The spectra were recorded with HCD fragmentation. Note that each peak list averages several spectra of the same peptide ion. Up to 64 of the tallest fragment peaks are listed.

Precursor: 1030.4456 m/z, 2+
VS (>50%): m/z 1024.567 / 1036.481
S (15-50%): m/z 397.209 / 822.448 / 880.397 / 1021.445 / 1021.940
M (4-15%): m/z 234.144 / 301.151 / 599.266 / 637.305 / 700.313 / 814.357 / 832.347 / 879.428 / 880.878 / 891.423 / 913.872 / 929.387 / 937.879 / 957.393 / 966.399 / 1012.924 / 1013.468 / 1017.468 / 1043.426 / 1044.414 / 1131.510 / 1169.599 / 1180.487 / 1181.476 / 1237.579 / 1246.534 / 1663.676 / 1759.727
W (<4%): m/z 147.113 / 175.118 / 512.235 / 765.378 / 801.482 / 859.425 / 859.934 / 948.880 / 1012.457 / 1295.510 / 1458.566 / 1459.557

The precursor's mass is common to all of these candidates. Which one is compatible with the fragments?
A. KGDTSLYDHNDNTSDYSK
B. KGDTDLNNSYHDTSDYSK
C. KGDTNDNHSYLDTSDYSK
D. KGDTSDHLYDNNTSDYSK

It's A: KGDTSLYDHNDNTSDYSK.

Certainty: 99%
Explained peaks:
p-NH3^2+: 1021.940
p-H2O^2+: 1021.445
b8: 880.397
y3: 397.209
y8: 929.387
y17^2+: 966.399
b3: 301.151
y7: 814.357
y10: 1180.487
b15^2+: 832.347
y10 13C: 1181.476
b16^2+: 913.872
y6: 700.313
b10: 1131.510
y2: 234.144
b17^2+: 957.393
y16^2+: 937.879
y5: 599.266
b15: 1663.676
b11: 1246.534
y15: 1759.727
y9: 1043.426
b9: 1017.468
y12 13C: 1459.557
y12: 1458.566
y11: 1295.510
b7: 765.378
y4: 512.235
b17-NH3^2+: 948.880
y1: 147.113